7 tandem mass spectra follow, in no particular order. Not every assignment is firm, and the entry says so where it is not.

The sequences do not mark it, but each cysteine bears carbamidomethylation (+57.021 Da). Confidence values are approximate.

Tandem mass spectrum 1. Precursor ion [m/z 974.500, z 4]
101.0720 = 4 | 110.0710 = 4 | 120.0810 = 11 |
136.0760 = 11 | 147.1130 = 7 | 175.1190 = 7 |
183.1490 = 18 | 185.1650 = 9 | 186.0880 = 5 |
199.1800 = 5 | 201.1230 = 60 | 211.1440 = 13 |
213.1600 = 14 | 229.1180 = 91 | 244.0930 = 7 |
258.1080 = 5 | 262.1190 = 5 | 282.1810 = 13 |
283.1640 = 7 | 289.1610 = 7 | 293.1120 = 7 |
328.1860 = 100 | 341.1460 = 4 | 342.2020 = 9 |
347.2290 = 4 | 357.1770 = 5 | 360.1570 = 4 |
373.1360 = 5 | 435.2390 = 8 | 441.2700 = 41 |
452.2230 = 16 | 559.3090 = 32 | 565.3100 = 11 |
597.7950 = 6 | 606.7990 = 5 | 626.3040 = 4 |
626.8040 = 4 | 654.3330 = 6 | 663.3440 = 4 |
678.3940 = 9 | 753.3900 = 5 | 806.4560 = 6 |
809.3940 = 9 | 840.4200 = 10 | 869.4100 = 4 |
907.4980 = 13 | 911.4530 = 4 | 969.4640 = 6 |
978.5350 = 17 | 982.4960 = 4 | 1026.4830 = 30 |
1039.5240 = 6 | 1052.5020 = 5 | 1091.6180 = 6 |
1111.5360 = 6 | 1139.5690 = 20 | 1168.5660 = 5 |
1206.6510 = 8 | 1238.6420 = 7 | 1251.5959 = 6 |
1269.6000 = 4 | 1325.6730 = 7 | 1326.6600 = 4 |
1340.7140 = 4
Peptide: DLVLIPIAFTSDHIETLYELDQEVIGESGHPDTVK at M+1, 85%
Residues whose order the peaks leave open: D1-L2, I5-E23, G29-H30, P31-D32, T33-V34
Labelled peaks: [(101.07, "Imm-Q"), (110.07, "Imm-H"), (120.08, "Imm-F"), (136.08, "Imm-Y"), (147.11, "y1"), (183.15, "internal-IP-CO"), (185.17, "internal-LV-CO"), (201.12, "a2"), (211.14, "internal-IP"), (213.16, "internal-LV"), (229.12, "b2"), (244.09, "internal-DQ"), (258.11, "internal-QE"), (282.18, "internal-PIA"), (293.11, "internal-YE"), (328.19, "b3"), (342.20, "internal-EVI"), (347.23, "y3"), (357.18, "internal-LDQ"), (373.14, "internal-DQE"), (441.27, "b4"), (559.31, "y5"), (753.39, "y7"), (840.42, "y8"), (969.46, "y9"), (1026.48, "y10"), (1139.57, "y11"), (1238.64, "y12")]

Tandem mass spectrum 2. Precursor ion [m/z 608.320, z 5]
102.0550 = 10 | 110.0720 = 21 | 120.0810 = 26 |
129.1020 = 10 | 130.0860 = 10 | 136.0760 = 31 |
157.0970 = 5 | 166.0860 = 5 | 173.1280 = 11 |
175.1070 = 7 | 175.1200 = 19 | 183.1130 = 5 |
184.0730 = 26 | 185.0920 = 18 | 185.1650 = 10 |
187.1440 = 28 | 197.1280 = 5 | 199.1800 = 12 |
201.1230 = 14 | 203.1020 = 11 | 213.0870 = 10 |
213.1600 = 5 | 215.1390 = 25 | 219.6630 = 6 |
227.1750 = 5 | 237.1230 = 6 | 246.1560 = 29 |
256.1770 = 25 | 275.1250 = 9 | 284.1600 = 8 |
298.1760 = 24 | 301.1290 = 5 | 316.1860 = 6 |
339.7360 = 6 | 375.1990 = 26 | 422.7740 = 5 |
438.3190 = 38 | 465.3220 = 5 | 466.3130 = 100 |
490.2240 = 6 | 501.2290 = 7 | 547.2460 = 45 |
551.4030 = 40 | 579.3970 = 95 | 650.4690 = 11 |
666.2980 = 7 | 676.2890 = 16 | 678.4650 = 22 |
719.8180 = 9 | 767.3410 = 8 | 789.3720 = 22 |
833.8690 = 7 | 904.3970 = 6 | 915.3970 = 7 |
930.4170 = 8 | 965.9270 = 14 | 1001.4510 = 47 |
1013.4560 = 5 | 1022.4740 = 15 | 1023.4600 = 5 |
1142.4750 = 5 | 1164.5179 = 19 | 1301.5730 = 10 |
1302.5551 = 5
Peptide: RVPIIVTTLLTYLDHHYPDLEGDEAR at M+1, 99%
Residues whose order the peaks leave open: R1-V2, P3-I4, T7-L9, L13-D14
Labelled peaks: [(102.06, "Imm-E"), (110.07, "Imm-H"), (120.08, "b2-NH3++"), (136.08, "Imm-Y"), (173.13, "internal-VT-CO"), (175.11, "internal-TT-CO"), (175.12, "y1"), (183.11, "internal-VT-H2O"), (185.09, "internal-PD-CO"), (185.17, "internal-IV-CO"), (187.14, "internal-TL-CO"), (197.13, "internal-VP"), (199.18, "internal-II-CO"), (201.12, "internal-VT"), (203.10, "internal-TT"), (213.09, "internal-PD"), (213.16, "internal-IV"), (215.14, "internal-TL"), (227.18, "internal-II"), (246.16, "y2"), (256.18, "b2"), (275.13, "internal-HH"), (298.18, "internal-TTL-H2O"), (301.13, "internal-HY"), (316.19, "internal-TTL"), (339.74, "b6++"), (375.20, "y3"), (438.32, "a4"), (466.31, "b4"), (490.22, "y4"), (501.23, "y9++"), (547.25, "y5"), (551.40, "a5"), (579.40, "b5"), (650.47, "a6"), (676.29, "y6"), (678.47, "b6"), (719.82, "y12++"), (789.37, "y7"), (833.87, "y14++"), (904.40, "y8"), (915.40, "y15++"), (965.93, "y16++"), (1001.45, "y9"), (1013.46, "y17-H2O++"), (1022.47, "y17++"), (1164.52, "y10"), (1301.57, "y11")]

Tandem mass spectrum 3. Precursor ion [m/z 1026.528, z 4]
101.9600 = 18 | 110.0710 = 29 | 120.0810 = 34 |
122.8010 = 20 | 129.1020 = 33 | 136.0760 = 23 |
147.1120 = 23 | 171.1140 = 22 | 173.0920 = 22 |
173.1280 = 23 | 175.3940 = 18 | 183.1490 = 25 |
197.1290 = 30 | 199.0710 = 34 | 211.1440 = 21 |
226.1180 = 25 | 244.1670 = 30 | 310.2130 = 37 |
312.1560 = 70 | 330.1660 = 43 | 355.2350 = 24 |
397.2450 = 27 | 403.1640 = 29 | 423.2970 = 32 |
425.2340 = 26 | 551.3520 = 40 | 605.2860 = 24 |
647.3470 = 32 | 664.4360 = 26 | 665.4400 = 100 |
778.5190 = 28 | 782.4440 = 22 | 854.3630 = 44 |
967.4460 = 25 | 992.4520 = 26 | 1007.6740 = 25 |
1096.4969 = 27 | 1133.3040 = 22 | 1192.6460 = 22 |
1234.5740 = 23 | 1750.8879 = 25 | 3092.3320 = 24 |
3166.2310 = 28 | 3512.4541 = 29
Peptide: ESLIMSLSLLPEHALVGLITYGTMAQVHEIGYTECPK at M+2, 60%
Labelled peaks: [(110.07, "Imm-H"), (129.10, "y1-H2O"), (136.08, "Imm-Y"), (147.11, "y1"), (199.07, "b2-H2O"), (244.17, "y2"), (312.16, "b3-H2O"), (330.17, "b3"), (425.23, "b4-H2O"), (647.35, "internal-PEHALV"), (854.36, "y7"), (967.45, "y8"), (992.45, "y17++"), (1096.50, "y9")]

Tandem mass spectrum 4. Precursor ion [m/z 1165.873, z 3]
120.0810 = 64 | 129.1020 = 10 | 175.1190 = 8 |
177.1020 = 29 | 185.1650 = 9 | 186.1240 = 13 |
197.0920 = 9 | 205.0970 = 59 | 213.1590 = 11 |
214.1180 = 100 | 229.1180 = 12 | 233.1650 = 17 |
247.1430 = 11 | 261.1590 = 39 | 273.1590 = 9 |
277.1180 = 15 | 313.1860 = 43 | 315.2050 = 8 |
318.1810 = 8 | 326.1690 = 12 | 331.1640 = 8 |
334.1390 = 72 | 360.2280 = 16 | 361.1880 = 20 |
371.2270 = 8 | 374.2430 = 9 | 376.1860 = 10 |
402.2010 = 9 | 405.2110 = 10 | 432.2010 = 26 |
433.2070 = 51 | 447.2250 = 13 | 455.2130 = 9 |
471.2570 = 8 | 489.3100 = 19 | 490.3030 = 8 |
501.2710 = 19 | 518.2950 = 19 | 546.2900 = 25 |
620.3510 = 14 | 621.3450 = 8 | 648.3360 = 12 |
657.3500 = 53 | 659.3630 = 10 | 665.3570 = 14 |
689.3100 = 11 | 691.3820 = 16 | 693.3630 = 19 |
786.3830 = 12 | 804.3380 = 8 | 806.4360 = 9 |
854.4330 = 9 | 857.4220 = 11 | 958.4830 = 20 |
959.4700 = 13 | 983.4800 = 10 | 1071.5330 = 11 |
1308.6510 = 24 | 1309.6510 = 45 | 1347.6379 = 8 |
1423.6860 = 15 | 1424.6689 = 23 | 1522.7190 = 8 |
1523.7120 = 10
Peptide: VNVFLTTMDNFAAMNEAYDEFITAEPKPCR at M+1, 70%; else VNVFLTTMDNFAAMN[+0.9840]EAYDEFITAEPKPCR, 10%; else VNVFLTTMDN[+0.9840]FAAMNEAYDEFITAEPKPCR, 5%
A deamidated peptide is hard to tell from a heavier isotope of the unmodified one.
Labelled peaks (first sequence): [(120.08, "Imm-F"), (175.12, "y1"), (186.12, "a2"), (197.09, "b2-NH3"), (214.12, "b2"), (313.19, "b3"), (360.23, "internal-VFL"), (361.19, "internal-NVF"), (432.20, "y3"), (447.23, "internal-LTTM"), (657.35, "y5"), (786.38, "y6"), (857.42, "y7"), (958.48, "y8"), (1424.67, "b13"), (1523.71, "b27-NH3++")]

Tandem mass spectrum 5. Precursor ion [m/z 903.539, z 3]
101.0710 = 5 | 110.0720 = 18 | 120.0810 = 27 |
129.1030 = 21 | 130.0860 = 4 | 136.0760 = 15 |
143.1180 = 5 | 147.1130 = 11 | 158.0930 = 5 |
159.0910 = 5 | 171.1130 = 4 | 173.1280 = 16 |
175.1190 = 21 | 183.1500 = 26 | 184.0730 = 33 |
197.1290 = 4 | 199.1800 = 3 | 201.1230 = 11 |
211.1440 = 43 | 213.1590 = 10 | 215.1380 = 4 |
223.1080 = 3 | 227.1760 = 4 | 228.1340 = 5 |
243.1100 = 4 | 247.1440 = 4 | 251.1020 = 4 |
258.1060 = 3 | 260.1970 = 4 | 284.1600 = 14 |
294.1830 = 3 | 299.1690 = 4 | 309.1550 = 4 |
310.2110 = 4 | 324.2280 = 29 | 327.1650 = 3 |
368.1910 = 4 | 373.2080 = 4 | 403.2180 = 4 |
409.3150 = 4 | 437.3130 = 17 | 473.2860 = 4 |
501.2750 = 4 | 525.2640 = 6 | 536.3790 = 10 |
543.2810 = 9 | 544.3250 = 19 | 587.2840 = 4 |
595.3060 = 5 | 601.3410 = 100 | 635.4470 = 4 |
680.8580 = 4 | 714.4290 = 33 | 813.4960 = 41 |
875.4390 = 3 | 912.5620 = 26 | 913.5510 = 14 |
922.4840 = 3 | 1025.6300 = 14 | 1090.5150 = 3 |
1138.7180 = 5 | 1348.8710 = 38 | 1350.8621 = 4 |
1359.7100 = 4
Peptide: TSITSAINSSAGVAVPLILVVLGANLAR at M+1, 90%
Residues whose order the peaks leave open: T1-T4, S5-S9, S10-V15, P16-L17, N25-A27
Labelled peaks: [(143.12, "internal-VA-CO"), (158.09, "y1-NH3"), (171.11, "internal-VA"), (173.13, "internal-SI-CO"), (175.12, "y1"), (183.15, "internal-PL-CO"), (197.13, "internal-VP"), (199.18, "internal-LI-CO"), (201.12, "internal-SI"), (211.14, "internal-PL"), (213.16, "internal-LV"), (215.14, "internal-IT"), (227.18, "internal-LI"), (228.13, "internal-IN"), (243.11, "internal-GAN"), (284.16, "b3-H2O"), (299.17, "internal-AIN"), (310.21, "internal-VPL"), (324.23, "internal-PLI"), (373.21, "internal-ITSA"), (403.22, "b4"), (437.31, "internal-PLIL"), (473.29, "y4"), (536.38, "internal-PLILV"), (543.28, "b6-H2O"), (544.33, "y5"), (601.34, "y6"), (635.45, "internal-PLILVV"), (714.43, "y7"), (813.50, "y8"), (875.44, "b9"), (912.56, "y9"), (1025.63, "y10"), (1138.72, "y11"), (1348.87, "y13"), (1359.71, "b15")]

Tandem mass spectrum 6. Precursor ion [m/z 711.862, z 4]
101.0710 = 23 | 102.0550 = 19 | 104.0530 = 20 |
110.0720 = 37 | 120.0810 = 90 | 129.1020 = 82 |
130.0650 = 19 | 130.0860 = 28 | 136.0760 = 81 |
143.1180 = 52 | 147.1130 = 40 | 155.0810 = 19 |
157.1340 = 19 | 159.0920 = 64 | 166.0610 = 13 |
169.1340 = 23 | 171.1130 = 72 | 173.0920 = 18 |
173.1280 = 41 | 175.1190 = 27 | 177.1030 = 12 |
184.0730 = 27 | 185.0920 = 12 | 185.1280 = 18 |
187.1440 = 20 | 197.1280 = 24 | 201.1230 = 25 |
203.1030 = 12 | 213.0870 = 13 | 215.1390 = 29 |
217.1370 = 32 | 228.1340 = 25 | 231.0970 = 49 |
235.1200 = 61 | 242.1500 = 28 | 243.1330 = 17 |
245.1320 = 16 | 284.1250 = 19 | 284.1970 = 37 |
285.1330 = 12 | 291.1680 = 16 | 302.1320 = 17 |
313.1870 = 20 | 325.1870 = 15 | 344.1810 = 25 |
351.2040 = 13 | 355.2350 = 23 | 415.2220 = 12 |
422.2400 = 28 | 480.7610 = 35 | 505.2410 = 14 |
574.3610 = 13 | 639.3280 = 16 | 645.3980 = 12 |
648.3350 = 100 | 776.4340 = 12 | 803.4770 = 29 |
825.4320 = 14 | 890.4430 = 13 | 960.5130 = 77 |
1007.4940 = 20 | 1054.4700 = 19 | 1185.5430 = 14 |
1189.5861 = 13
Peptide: LGLATELMPHFSVAWNDPSKPEAGFK at M+2, 90%
Residues whose order the peaks leave open: L1-G2, T5-M8, P9-H10, F11-W15, N16-D17, P18-S19, P21-E22, G24-F25
Labelled peaks: [(102.06, "Imm-E"), (104.05, "Imm-M"), (110.07, "Imm-H"), (120.08, "Imm-F"), (129.10, "y1-H2O"), (130.09, "y1-NH3"), (143.12, "a2"), (147.11, "y1"), (155.08, "internal-AT-H2O"), (157.13, "internal-LA-CO"), (159.09, "Imm-W"), (171.11, "b2"), (173.09, "internal-AT"), (185.09, "internal-PS"), (185.13, "internal-LA"), (203.10, "internal-TE-CO"), (213.09, "internal-DP"), (215.14, "internal-EL-CO"), (217.14, "internal-LM-CO"), (231.10, "internal-TE"), (235.12, "internal-PH"), (242.15, "internal-GLA"), (243.13, "internal-EL"), (245.13, "internal-LM"), (284.20, "b3"), (285.13, "internal-HF"), (313.19, "internal-PSK"), (344.18, "internal-TEL"), (351.20, "y3"), (355.24, "b4"), (415.22, "internal-LATE"), (422.24, "y4"), (480.76, "y9++"), (639.33, "internal-PHFSVA"), (648.34, "y6"), (776.43, "y7"), (890.44, "y16++"), (960.51, "y9"), (1007.49, "y18++"), (1189.59, "y11")]

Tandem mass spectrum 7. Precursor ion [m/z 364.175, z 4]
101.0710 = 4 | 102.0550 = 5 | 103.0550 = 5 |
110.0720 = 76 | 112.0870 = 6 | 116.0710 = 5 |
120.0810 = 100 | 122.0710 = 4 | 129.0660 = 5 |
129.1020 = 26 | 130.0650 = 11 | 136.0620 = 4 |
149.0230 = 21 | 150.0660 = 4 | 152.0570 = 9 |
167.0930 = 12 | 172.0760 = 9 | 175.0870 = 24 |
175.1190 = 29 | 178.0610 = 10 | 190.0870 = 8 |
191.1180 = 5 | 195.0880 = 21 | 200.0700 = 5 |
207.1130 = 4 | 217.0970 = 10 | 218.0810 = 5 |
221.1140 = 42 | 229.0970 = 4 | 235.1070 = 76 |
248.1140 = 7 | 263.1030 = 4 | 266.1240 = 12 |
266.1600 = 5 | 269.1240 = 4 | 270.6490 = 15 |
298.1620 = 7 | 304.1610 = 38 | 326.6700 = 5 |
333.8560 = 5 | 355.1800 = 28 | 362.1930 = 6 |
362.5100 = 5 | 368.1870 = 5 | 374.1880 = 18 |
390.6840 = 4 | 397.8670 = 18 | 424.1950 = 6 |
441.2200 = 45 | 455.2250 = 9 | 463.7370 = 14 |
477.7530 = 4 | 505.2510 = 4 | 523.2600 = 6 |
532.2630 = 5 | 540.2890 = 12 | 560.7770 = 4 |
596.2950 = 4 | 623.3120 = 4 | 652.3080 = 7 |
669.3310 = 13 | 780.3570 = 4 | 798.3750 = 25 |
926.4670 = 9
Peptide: DFAGHKEEVHER, 99%
Residues whose order the peaks leave open: D1-F2
Labelled peaks: [(101.07, "internal-AG-CO"), (102.06, "Imm-E"), (110.07, "Imm-H"), (112.09, "Imm-R-NH3"), (120.08, "Imm-F"), (129.07, "internal-AG"), (167.09, "internal-GH-CO"), (175.12, "y1"), (195.09, "internal-GH"), (221.11, "y3++"), (235.11, "a2"), (263.10, "b2"), (266.12, "internal-AGH"), (266.16, "internal-HK"), (270.65, "y4++"), (304.16, "y2"), (355.18, "y8+++"), (374.19, "y9+++"), (390.68, "y6-H2O++"), (397.87, "y10+++"), (424.20, "y3-NH3"), (441.22, "y3"), (455.23, "y7-NH3++"), (463.74, "y7++"), (523.26, "y4-NH3"), (532.26, "y8++"), (540.29, "y4"), (560.78, "y9++"), (596.30, "y10++"), (652.31, "y5-NH3"), (669.33, "y5"), (780.36, "y6-H2O"), (798.38, "y6"), (926.47, "y7")]

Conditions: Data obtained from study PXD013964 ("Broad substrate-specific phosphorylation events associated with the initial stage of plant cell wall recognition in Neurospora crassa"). The sample comes from Neurospora crassa. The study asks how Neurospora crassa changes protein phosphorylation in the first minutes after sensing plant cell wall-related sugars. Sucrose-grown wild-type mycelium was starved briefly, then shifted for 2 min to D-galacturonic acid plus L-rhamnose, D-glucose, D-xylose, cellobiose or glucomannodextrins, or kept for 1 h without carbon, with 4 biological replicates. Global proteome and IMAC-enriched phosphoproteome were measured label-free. Conditions of this sample: strain: FGSC 2489; genotype: wild type; medium: Vogel's salts, pre-grown on 2% sucrose; treatment: glucomannodextrins; dose: 2 mM; time: 2 minute. Enzymatic digestion was performed using trypsin. Analysis was carried out on Q Exactive.